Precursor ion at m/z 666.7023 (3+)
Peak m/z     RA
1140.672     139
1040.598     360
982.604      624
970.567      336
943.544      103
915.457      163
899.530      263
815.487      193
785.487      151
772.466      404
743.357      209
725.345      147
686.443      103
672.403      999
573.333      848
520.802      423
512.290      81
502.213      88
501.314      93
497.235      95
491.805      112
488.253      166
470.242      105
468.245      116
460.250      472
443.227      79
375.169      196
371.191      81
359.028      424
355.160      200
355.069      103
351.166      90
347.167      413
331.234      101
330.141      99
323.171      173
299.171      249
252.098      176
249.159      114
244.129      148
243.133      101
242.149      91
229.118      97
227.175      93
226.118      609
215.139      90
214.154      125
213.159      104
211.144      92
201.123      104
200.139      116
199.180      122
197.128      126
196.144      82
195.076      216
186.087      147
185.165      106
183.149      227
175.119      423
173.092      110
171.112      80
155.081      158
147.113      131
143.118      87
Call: ATAMILEQGIANIILVGDR (favoured); else ATAMILEQGIANIIVLGDR (outside chance)
The order of two neighbouring residues is in doubt.
Ions assigned (best match): 155.081: b2-H2O+ | 173.092: b2+ | 175.119: y1+ | 226.118: b3-H2O+ | 242.149: internal GIA | 244.129: b3+ | 299.171: internal QGI | 330.141: y3-NH3+ | 347.167: y3+ | 371.191: internal LEQ | 375.169: b4+ | 470.242: b5-H2O+ | 488.253: b5+ | 672.403: y6+ | 785.487: y7+ | 899.530: y8+ | 915.457: b9+ | 970.567: y9+ | 1140.672: y11+

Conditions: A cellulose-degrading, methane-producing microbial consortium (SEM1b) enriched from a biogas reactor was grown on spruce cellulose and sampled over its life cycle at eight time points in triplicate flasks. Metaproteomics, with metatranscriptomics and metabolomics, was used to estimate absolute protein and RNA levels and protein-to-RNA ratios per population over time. Peptides were generated by digestion with trypsin. Instrument: Q Exactive, HCD.